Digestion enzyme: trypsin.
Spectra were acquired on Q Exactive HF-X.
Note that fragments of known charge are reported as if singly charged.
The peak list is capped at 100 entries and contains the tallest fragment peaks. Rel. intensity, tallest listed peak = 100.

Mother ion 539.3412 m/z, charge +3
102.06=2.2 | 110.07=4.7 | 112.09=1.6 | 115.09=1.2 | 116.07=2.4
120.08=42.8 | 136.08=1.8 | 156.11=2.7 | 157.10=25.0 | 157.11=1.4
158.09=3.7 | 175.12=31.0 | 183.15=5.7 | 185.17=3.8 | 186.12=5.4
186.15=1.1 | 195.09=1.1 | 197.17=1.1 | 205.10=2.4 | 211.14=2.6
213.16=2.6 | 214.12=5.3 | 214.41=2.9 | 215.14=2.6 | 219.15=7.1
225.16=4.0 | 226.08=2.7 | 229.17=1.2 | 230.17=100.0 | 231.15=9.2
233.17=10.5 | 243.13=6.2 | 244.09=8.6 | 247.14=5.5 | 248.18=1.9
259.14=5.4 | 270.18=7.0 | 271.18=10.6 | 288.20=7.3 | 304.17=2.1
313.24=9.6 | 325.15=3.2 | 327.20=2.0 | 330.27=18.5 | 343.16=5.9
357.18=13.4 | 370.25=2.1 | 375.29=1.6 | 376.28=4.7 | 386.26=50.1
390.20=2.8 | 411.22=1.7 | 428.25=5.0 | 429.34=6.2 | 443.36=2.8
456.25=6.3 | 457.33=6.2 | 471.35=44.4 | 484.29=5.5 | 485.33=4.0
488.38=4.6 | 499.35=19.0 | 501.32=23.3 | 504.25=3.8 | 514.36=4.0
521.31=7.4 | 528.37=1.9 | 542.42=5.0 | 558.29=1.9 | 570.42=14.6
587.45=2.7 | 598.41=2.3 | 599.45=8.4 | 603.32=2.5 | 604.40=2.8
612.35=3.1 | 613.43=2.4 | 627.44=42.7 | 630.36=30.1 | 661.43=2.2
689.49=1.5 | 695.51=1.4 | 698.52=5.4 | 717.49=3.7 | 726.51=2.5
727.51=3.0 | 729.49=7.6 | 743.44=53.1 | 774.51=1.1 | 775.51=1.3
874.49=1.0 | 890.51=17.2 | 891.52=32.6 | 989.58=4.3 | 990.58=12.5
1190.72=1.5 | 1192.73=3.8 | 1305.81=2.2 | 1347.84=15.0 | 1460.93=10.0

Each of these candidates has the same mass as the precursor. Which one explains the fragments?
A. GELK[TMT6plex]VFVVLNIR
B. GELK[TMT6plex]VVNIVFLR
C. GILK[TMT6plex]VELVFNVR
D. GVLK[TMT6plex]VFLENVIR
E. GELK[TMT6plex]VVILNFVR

Final answer: D, GVLK[TMT6plex]VFLENVIR. Matches (b and y ions) = 2 for A, 2 for B, 1 for C, 11 for D and 1 for E.

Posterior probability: 0.99
What each peak is: 230.17 intact tag, 743.44 y6, 120.08 imm. F, 627.44 b4, 175.12 y1, 630.36 y5, 157.10 b2, 501.32 y4, 890.51 y7, 570.42 internal VLK[TMT6plex], 357.18 internal LEN, 271.18 y2-NH3, 599.45 a4, 288.20 y2, 270.18 b3, 456.25 internal LENV, 343.16 internal ENV, 484.29 y4-NH3, 698.52 a5, 989.58 y8, 504.25 internal FLEN, 717.49 internal LK[TMT6plex]VF, 158.09 y1-NH3, 325.15 internal ENV-H2O, 612.35 y5-H2O, 390.20 internal FLE, 604.40 internal K[TMT6plex]VF, 726.51 b5, 102.06 imm. E, 370.25 y3-NH3, 327.20 internal NVI, 112.09 imm. R-NH3, 157.11 y1-H2O